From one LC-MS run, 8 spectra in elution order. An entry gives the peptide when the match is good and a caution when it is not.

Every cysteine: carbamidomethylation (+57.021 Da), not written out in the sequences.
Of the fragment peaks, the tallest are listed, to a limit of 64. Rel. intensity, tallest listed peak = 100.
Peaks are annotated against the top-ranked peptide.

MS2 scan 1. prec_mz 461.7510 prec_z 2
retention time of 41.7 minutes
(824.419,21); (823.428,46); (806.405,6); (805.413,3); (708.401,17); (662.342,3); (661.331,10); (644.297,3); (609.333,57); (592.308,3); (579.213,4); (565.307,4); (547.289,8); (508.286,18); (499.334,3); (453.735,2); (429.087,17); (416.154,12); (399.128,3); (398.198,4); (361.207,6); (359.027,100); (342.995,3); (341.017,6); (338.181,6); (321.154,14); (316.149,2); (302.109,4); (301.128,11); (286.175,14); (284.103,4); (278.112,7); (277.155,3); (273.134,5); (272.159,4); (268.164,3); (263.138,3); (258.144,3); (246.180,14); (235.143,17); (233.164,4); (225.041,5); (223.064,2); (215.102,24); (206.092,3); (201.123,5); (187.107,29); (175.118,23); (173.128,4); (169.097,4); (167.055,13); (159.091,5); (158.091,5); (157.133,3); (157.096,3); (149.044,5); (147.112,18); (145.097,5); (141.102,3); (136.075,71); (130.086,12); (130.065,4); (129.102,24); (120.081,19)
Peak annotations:
m/z 175.118: y1 +R
m/z 338.181: y2 +Y
m/z 508.286: y4 +GI
m/z 609.333: y5 +T
m/z 708.401: y6 +V
m/z 823.428: y7 +N[Deamidated]
m/z 215.102: b2 +VN[Deamidated]
m/z 158.091: y1-NH3
m/z 321.154: y2-NH3
m/z 592.308: y5-NH3
m/z 805.413: y7-H2O
m/z 806.405: y7-NH3
m/z 187.107: a2
m/z 286.175: a3
m/z 173.128: internal-VT-CO
m/z 201.123: internal-VT
m/z 258.144: internal-VTG
m/z 272.159: internal-TGI
m/z 277.155: internal-IY
m/z 316.149: internal-N[Deamidated]VT
m/z 136.075: immonium Y
What it could be: {"VN[Deamidated]VTGIYR": "near certain, 99%"}
Molecular formula: C41H67N11O13; Matched intensity: 47%; Cleavages seen: 6 of 7

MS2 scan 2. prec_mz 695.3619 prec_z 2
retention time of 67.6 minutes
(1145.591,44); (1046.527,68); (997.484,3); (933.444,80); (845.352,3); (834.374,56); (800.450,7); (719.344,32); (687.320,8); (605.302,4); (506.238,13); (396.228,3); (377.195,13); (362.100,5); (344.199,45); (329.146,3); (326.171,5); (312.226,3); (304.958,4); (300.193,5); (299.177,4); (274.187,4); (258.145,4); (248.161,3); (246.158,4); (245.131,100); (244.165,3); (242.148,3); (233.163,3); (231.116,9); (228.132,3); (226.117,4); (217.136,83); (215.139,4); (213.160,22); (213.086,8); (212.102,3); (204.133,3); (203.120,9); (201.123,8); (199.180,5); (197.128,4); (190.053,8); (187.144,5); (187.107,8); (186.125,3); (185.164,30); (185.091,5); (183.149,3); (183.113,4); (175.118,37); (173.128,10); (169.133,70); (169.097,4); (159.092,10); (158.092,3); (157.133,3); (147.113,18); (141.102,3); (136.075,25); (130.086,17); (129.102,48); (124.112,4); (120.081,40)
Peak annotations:
m/z 175.118: y1 +R
m/z 246.158: y2 +A
m/z 377.195: y3 +M
m/z 506.238: y4 +E
m/z 605.302: y5 +V
m/z 719.344: y6 +N
m/z 834.374: y7 +N[Deamidated]
m/z 933.444: y8 +V
m/z 1046.527: y9 +L
m/z 1145.591: y10 +V
m/z 245.131: b2 +LM
m/z 344.199: b3 +V
m/z 158.092: y1-NH3
m/z 217.136: a2
m/z 185.164: internal-VL-CO
m/z 203.120: internal-MV-CO
m/z 213.160: internal-VL
m/z 231.116: internal-MV
m/z 312.226: internal-VLV
m/z 329.146: internal-VN[Deamidated]N
What it could be: {"LMVLVN[Deamidated]NVEMAR": "near certain, 98%"}
Molecular formula: C59H104N16O18S2; Matched intensity: 63%; Cleavages seen: 10 of 11

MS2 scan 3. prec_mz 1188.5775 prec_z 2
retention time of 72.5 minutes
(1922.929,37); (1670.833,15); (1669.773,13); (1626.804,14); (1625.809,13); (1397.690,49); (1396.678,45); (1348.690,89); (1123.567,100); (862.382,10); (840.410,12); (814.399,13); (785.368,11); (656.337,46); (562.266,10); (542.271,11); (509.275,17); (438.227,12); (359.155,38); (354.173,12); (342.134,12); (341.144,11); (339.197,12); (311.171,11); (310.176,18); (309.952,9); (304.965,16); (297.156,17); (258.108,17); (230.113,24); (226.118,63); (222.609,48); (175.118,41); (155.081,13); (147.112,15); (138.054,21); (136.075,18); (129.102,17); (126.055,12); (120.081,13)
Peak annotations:
m/z 147.112: y1 +K
m/z 310.176: y2 +Y
m/z 438.227: y3 +Q
m/z 509.275: y4 +A
m/z 656.337: y5 +F
m/z 785.368: y6 +E
m/z 1123.567: y9 +PQL
m/z 1348.690: y11 +PQ
m/z 129.102: y1-H2O
m/z 311.171: b3-H2O
m/z 341.144: internal-TQE-H2O
m/z 354.173: internal-QPQ
m/z 359.155: internal-TQE
m/z 120.081: immonium F
m/z 136.075: immonium Y
What it could be: {"VTQETFGTYPQPQLEFAQYK picked at isotope +1": "very likely, 90%"}
Molecular formula: C110H159N25O34; Matched intensity: 44%; Cleavages seen: 8 of 19

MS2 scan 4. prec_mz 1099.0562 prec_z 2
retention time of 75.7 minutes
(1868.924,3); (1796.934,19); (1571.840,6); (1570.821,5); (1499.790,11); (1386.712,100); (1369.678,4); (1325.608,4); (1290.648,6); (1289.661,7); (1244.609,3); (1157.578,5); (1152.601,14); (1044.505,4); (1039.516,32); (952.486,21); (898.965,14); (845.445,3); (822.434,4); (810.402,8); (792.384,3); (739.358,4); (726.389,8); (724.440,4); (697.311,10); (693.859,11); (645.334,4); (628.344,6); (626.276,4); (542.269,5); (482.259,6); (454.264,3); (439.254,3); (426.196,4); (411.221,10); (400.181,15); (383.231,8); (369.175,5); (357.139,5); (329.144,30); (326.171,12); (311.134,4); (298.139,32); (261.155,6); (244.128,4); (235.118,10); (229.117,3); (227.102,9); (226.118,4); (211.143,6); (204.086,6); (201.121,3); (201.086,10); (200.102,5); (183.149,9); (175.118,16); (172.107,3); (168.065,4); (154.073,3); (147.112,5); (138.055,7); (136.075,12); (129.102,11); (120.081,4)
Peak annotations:
m/z 175.118: y1 +R
m/z 542.269: y4 +GYF
m/z 726.389: y6 +AL
m/z 952.486: y8 +PE
m/z 1039.516: y9 +S
m/z 1152.601: y10 +L
m/z 1289.661: y11 +H
m/z 645.334: y11++
m/z 1386.712: y12 +P
m/z 693.859: y12++
m/z 1499.790: y13 +L
m/z 1570.821: y14 +A
m/z 1796.934: y16 +PE
m/z 898.965: y16++
m/z 201.086: b2 +AE
m/z 329.144: b3 +Q
m/z 400.181: b4 +A
m/z 626.276: b6 +PE
m/z 697.311: b7 +A
m/z 810.402: b8 +L
m/z 1044.505: b10 +PH
m/z 1157.578: b11 +L
m/z 1244.609: b12 +S
m/z 1369.678: y12-NH3
m/z 311.134: b3-H2O
m/z 792.384: b8-H2O
m/z 172.107: internal-QA-CO
m/z 183.149: internal-LP-CO
m/z 200.102: internal-QA
m/z 201.121: internal-LS
m/z 211.143: internal-LP
m/z 227.102: internal-PE
m/z 235.118: internal-PH
m/z 298.139: internal-APE
m/z 369.175: internal-APEA
m/z 411.221: internal-PEAL
m/z 426.196: internal-EQAP
m/z 120.081: immonium F
m/z 136.075: immonium Y
What it could be: {"AEQAPEALPHLSPEALGYFR picked at isotope +1": "near certain, 99%"}
Molecular formula: C100H150N26O30; Matched intensity: 79%; Cleavages seen: 13 of 19

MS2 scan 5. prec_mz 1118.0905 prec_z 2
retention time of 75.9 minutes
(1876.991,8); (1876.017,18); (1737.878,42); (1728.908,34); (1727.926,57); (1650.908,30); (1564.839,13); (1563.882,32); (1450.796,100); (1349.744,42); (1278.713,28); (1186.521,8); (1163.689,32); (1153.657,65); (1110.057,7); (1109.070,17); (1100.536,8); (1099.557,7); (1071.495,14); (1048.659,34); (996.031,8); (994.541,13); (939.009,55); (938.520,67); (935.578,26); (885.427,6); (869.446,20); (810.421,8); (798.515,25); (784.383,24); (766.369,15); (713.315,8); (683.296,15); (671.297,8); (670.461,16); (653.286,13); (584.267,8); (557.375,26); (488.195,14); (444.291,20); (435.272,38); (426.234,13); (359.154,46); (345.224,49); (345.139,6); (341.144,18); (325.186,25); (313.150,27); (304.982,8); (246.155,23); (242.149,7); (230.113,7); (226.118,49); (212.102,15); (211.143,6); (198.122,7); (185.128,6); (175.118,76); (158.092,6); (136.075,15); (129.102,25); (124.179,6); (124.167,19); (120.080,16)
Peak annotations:
m/z 175.118: y1 +R
m/z 246.155: y2 +A
m/z 345.224: y3 +V
m/z 444.291: y4 +V
m/z 557.375: y5 +L
m/z 670.461: y6 +L
m/z 798.515: y7 +Q
m/z 935.578: y8 +H
m/z 1048.659: y9 +L
m/z 1163.689: y10 +D
m/z 1278.713: y11 +D
m/z 1349.744: y12 +A
m/z 1450.796: y13 +T
m/z 1563.882: y14 +I
m/z 1650.908: y15 +S
m/z 1876.017: y17 +PQ
m/z 938.520: y17++
m/z 996.031: y18++ +D
m/z 359.154: b3 +KDD
m/z 584.267: b5 +PQ
m/z 671.297: b6 +S
m/z 784.383: b7 +I
m/z 885.427: b8 +T
m/z 1071.495: b10 +AD
m/z 1186.521: b11 +D
m/z 158.092: y1-NH3
m/z 226.118: b2-H2O
m/z 341.144: b3-H2O
m/z 653.286: b6-H2O
m/z 766.369: b7-H2O
m/z 1109.070: prec-NH3++
m/z 242.149: internal-QL
m/z 313.150: internal-PQS
m/z 426.234: internal-PQSI
What it could be: {"KDDPQSITADDLHQLLVVAR picked at isotope +1": "near certain, 99%"}
Molecular formula: C96H160N28O33; Matched intensity: 62%; Cleavages seen: 17 of 19

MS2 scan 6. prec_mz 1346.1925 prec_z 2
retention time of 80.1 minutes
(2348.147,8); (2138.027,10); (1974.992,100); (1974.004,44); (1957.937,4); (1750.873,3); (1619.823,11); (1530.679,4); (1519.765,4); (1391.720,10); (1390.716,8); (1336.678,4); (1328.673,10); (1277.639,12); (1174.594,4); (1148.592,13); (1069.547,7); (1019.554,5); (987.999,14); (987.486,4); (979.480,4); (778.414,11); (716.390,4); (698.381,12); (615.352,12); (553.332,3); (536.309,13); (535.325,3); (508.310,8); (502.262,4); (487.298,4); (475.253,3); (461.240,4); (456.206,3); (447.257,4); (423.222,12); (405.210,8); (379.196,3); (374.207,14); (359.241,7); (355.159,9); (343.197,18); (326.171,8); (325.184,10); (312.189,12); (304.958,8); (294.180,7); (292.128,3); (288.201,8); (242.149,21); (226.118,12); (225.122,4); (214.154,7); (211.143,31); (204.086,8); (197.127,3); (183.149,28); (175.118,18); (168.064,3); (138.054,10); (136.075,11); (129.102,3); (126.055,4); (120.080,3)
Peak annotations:
m/z 175.118: y1 +R
m/z 288.201: y2 +L
m/z 359.241: y3 +A
m/z 487.298: y4 +Q
m/z 615.352: y5 +Q
m/z 778.414: y6 +Y
m/z 1019.554: y8 +QL
m/z 1148.592: y9 +E
m/z 1277.639: y10 +E
m/z 1390.716: y11 +L
m/z 1519.765: y12 +Q[Deamidated]
m/z 1974.992: y16
m/z 987.999: y16++
m/z 2138.027: y17 +Y
m/z 2348.147: y19 +PL
m/z 1174.594: y19++
m/z 242.149: b2 +QL
m/z 343.197: b3 +T
m/z 553.332: b5 +PL
m/z 716.390: b6 +Y
m/z 1957.937: y16-NH3
m/z 979.480: y16-NH3++
m/z 225.122: b2-NH3
m/z 325.184: b3-H2O
m/z 326.171: b3-NH3
m/z 423.222: b4-NH3
m/z 535.325: b5-H2O
m/z 536.309: b5-NH3
m/z 698.381: b6-H2O
m/z 214.154: a2
m/z 1336.678: prec-H2O++
m/z 183.149: internal-PL-CO
m/z 211.143: internal-PL
m/z 226.118: internal-PQ
m/z 292.128: internal-YQ
m/z 294.180: internal-LTP-H2O
m/z 312.189: internal-LTP
m/z 355.159: internal-PQE
m/z 374.207: internal-PLY
m/z 405.210: internal-QLY
m/z 456.206: internal-PQET
m/z 475.253: internal-TPLY
m/z 502.262: internal-LYPQ
m/z 136.075: immonium Y
m/z 1391.720: y11 M+1
What it could be: {"QLTPLYPQETQ[Deamidated]LEEQLYQQALR picked at isotope +1": "toss-up, 40%", "QLTPLYPQ[Deamidated]ETQLEEQLYQQALR picked at isotope +1": "toss-up, 40%", "QLTPLYPQETQLEEQLYQQALR picked at isotope +2": "long shot, 10%"}
Either deamidation, or the instrument picked a heavier isotope.

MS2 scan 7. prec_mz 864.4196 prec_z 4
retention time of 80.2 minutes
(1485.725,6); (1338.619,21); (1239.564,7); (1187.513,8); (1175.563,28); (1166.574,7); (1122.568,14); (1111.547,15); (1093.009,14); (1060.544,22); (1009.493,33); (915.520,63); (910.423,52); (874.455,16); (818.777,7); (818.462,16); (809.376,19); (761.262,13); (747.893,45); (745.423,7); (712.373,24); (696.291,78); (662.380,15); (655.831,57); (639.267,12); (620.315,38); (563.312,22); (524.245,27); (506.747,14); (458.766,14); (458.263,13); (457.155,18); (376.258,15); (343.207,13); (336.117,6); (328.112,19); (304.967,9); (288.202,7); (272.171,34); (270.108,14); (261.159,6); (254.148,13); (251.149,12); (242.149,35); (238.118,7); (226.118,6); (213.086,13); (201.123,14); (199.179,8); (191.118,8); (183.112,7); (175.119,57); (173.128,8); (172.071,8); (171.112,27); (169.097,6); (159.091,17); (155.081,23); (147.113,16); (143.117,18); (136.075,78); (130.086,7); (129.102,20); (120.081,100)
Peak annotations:
m/z 175.119: y1 +R
m/z 524.245: y4 +YAD
m/z 639.267: y5 +D
m/z 696.291: y6 +G
m/z 809.376: y7 +L
m/z 910.423: y8 +T
m/z 1009.493: y9 +V
m/z 1122.568: y10 +L
m/z 251.149: b2 +HL
m/z 506.747: b9++
m/z 1111.547: b10 +V
m/z 620.315: b11++ +Q
m/z 655.831: b12++ +A
m/z 712.373: b13++ +L
m/z 747.893: b14++ +A
m/z 1093.009: b20++
m/z 143.117: internal-AV-CO
m/z 171.112: internal-AV
m/z 173.128: internal-LS-CO
m/z 183.112: internal-LS-H2O
m/z 201.123: internal-LS
m/z 213.086: internal-PD
m/z 261.159: internal-FL
m/z 328.112: internal-PDD
m/z 336.117: internal-GDY
m/z 457.155: internal-PDDE
m/z 120.081: immonium F
m/z 136.075: immonium Y
What it could be: {"HLLSHHDTAVQALAFSPDDEFLVTLGDYADR picked at isotope +1": "near certain, 99%"}
Molecular formula: C154H229N41O50; Matched intensity: 60%; Cleavages seen: 16 of 30

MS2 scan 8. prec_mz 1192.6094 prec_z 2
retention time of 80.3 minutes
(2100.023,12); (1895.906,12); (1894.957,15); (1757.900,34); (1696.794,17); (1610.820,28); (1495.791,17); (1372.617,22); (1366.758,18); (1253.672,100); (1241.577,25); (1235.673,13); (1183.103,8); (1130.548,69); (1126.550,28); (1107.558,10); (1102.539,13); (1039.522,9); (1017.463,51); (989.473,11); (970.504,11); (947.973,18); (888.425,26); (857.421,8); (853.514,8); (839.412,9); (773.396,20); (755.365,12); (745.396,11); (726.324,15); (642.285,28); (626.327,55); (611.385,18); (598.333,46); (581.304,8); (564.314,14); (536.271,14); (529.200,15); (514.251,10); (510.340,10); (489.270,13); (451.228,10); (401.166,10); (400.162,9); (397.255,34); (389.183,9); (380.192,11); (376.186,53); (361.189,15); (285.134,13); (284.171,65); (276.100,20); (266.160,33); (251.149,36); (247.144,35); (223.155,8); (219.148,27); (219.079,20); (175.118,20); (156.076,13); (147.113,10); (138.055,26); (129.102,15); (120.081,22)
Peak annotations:
m/z 147.113: y1 +K
m/z 284.171: y2 +H
m/z 397.255: y3 +L
m/z 510.340: y4 +I
m/z 611.385: y5 +T
m/z 853.514: y7 +LE
m/z 1253.672: y11
m/z 1366.758: y12 +L
m/z 1495.791: y13 +E
m/z 1610.820: y14 +D
m/z 1757.900: y15 +F
m/z 1894.957: y16 +H
m/z 947.973: y16++
m/z 247.144: b2 +FV
m/z 376.186: b3 +E
m/z 489.270: b4 +L
m/z 626.327: b5 +H
m/z 773.396: b6 +F
m/z 888.425: b7 +D
m/z 1017.463: b8 +E
m/z 1130.548: b9 +L
m/z 2100.023: b18
m/z 129.102: y1-H2O
m/z 266.160: y2-H2O
m/z 1235.673: y11-H2O
m/z 219.148: a2
m/z 598.333: a5
m/z 745.396: a6
m/z 989.473: a8
m/z 1183.103: prec-H2O++
m/z 223.155: internal-LH-CO
m/z 251.149: internal-LH
m/z 285.134: internal-HF
m/z 380.192: internal-ELH
m/z 400.162: internal-HFD
m/z 401.166: internal-PSSE
m/z 514.251: internal-PSSEL
m/z 529.200: internal-HFDE
m/z 120.081: immonium F
What it could be: {"FVELHFDELPSSELETILHK picked at isotope +1": "near certain, 99%"}
Molecular formula: C110H167N25O34; Matched intensity: 72%; Cleavages seen: 14 of 19

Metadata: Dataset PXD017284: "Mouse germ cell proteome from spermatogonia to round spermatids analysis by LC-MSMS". Sample from Mus musculus. Lysis in urea/thiourea/SDS buffer, DTT reduction, IAM alkylation, trypsin digestion; high-pH reversed-phase fractionation into five fractions; Ultimate 3000 nanoLC with Q Exactive HF data-dependent MS/MS. Sample details: material: male germ cells; fraction: fraction 3. Enzymatic digestion was performed using trypsin. Peptides were fragmented with HCD and the spectra were recorded on Q Exactive HF.